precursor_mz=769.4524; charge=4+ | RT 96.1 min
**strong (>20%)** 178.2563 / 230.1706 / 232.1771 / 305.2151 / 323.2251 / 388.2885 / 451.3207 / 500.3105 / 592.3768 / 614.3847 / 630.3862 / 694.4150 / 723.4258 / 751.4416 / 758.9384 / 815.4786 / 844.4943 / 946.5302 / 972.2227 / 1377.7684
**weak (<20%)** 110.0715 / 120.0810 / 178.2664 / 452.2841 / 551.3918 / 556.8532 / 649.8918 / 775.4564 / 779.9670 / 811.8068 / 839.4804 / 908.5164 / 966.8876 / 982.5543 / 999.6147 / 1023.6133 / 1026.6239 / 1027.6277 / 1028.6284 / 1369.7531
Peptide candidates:
* (tmtpro)-FK(tmtpro)DIFQEIFDK(tmtpro)HYK(tmtpro) - 99%
Modified residues: a TMTpro tag on the N-terminus, a TMTpro tag on K2, a TMTpro tag on K11 and a TMTpro tag on K14 | Formula: C122[13C]28H228N24[15N]8O35 | Explained intensity: 64% | Backbone bonds with an ion: 12 of 13 | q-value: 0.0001 | Taxon: Mus musculus | Order not shown by the fragments: K2-D3
Peak labels: [(110.0715, "immonium H"), (120.0810, "immonium F"), (305.2151, "tag ion"), (451.3207, "y1"), (452.2841, "b1"), (500.3105, "b3^2"), (556.8532, "b4^2"), (592.3768, "y4^2"), (614.3847, "y2"), (630.3862, "b5^2"), (649.8918, "y5^2"), (694.4150, "b6^2"), (723.4258, "y6^2"), (751.4416, "y3"), (758.9384, "b7^2"), (775.4564, "b11^3"), (779.9670, "y7^2"), (815.4786, "b8^2"), (844.4943, "y8^2"), (908.5164, "y9^2"), (946.5302, "b10^2"), (999.6147, "b3")]

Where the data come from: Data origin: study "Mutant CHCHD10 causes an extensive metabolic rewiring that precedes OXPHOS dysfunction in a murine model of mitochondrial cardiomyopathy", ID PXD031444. Sampled organism(s): Mus musculus. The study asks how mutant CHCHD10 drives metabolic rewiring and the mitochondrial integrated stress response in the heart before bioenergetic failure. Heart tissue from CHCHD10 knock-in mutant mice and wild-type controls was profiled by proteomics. The sample: material: heart. The proteins had been digested by trypsin. Which instrument and fragmentation? Orbitrap Fusion Lumos and HCD.